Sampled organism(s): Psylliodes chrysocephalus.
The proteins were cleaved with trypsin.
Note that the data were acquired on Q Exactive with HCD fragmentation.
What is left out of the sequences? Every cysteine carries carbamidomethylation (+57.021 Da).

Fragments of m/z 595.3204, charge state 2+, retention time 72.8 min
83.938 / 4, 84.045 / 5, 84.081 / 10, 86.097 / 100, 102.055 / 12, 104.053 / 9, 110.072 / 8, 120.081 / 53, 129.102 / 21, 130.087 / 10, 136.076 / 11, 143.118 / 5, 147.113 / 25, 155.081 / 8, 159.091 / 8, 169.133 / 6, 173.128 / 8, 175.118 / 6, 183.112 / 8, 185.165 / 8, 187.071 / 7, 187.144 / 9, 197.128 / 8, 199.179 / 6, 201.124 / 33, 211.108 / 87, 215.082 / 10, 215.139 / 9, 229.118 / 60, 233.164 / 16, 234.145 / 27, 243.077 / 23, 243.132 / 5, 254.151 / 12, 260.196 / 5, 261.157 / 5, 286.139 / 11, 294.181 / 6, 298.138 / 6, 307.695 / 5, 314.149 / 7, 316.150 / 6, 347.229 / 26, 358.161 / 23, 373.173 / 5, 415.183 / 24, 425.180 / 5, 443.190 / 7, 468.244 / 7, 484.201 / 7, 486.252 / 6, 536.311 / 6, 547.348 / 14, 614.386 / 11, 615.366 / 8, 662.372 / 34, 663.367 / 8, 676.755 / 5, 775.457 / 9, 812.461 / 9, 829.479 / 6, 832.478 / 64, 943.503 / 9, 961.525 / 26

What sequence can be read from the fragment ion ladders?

The precursor, m/z 595.3204 with charge state 2+, has neutral mass 1188.626 Da.

Series: y; read from: C-terminus; start: water plus a proton (19.018):
y1 147.113: +128.095 = K
y2 234.145: +87.032 = S
y3 347.229: +113.084 = L/I
y5 547.348: +200.119 = maybe L/I + S, or T + V; order not shown
y6 662.372: +115.024 = D
y7 775.457: +113.085 = L/I
y8 832.478: +57.021 = G
y9 961.525: +129.047 = E
Step from the final y ion to the whole peptide (MH+): 228.11 = maybe D + L/I, or E + V, or M + P; order not shown

Starting from a proton (1.007), the b series reads from the N-terminus:
b2 229.118: +228.111 = maybe D + L/I, or E + V, or M + P; order not shown
b3 358.161: +129.043 = E
b4 415.183: +57.022 = G

These steps get as far as [gap 228.111]EGLD[gap 200.119]LSK, leaving the gaps open. Mass does not tell L from I, so L stands for either.

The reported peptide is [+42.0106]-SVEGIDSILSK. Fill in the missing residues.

Gap 228.111 -> [+42.0106]-SV (228.111)
Gap 200.119 -> SI (200.116)
Whole peptide: calculated 1188.624 Da, measured 1188.626.

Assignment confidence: 0.99
Annotation:
86.097,imm L/I
211.108,b2-H2O
832.478,y8
229.118,b2
662.372,y6
201.124,a2
234.145,y2
961.525,y9
347.229,y3
147.113,y1
415.183,b4
358.161,b3
129.102,y1-H2O
547.348,y5
102.055,a1
286.139,internal-VEG
84.081,imm K-NH3
130.087,y1-NH3
775.457,y7
943.503,y9-H2O
187.071,internal-EG
316.150,internal-IDS
298.138,internal-IDS-H2O
373.173,internal-GIDS
84.045,imm E-H2O